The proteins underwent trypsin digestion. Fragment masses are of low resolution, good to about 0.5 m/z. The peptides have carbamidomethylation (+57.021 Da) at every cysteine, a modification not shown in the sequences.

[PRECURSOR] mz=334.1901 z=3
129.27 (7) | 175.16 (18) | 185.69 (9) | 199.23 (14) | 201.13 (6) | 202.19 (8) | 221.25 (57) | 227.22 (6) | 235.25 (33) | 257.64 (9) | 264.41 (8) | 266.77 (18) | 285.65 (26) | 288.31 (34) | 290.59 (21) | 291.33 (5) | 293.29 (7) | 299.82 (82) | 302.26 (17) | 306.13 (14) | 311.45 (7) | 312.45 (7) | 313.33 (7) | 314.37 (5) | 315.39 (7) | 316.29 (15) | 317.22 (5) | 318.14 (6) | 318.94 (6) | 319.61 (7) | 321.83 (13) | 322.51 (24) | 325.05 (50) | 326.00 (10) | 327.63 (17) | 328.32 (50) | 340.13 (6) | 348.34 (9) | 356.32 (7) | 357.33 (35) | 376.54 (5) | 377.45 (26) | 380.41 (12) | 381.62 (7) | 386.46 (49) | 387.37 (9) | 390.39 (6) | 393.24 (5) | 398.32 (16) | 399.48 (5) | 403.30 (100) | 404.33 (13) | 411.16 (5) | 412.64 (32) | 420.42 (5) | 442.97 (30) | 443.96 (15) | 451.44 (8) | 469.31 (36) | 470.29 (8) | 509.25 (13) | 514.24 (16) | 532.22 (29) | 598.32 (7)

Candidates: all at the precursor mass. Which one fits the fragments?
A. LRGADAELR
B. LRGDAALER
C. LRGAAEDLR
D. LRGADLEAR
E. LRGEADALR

Option C. b and y ions matched in the spectrum: 9 for A, 5 for B, 16 for C, 8 for D and 7 for E.

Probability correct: 99%
Ion assignments: 175.16 y1+ | 288.31 y2+ | 403.30 y3+ | 532.22 y4+ | 266.77 y4++ | 302.26 y5++ | 398.32 b4+ | 469.31 b5+ | 235.25 b5++ | 598.32 b6+ | 299.82 b6++ | 357.33 b7++ | 348.34 b7-H2O++ | 328.32 parent-H2O+++ | 399.48 b4+ isotope | 404.33 y3+ isotope | 470.29 b5+ isotope